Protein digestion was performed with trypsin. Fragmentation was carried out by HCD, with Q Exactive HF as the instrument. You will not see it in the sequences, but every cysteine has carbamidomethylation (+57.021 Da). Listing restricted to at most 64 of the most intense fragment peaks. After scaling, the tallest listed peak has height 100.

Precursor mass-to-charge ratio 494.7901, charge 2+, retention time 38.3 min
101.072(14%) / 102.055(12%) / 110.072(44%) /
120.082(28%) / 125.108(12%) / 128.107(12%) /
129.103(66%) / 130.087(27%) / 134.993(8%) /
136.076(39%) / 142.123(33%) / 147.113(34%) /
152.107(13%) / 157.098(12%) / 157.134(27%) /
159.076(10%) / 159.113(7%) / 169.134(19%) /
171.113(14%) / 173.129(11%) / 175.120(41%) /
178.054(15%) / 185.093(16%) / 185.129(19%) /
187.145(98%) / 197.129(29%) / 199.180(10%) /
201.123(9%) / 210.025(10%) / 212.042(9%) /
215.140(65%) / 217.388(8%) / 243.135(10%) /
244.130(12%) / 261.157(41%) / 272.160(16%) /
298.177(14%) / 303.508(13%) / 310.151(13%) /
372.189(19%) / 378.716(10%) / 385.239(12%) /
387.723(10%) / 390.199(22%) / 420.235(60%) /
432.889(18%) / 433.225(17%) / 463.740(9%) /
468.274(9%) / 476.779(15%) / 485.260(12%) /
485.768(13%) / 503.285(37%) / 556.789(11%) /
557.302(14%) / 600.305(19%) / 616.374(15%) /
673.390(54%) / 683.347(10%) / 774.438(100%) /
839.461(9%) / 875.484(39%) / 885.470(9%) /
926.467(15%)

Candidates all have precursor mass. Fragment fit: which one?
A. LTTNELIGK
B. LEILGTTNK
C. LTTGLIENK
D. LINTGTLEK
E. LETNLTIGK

C, i.e. LTTGLIENK. The number of matched b and y ions is 6 for A, 4 for B, 10 for C, 2 for D and 3 for E.

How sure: 0.99
Peak labels: 102.06 = immonium E; 129.10 = y1-H2O; 130.09 = y1-NH3; 147.11 = y1; 159.08 = int. TG; 171.11 = int. GL; 187.15 = a2; 197.13 = b2-H2O; 215.14 = b2; 243.14 = int. IE; 244.13 = y2-NH3; 261.16 = y2; 272.16 = int. TGL; 298.18 = b3-H2O; 372.19 = y3-H2O; 378.72 = y7-H2O++; 387.72 = y7++; 390.20 = y3; 503.29 = y4; 616.37 = y5; 673.39 = y6; 774.44 = y7; 875.48 = y8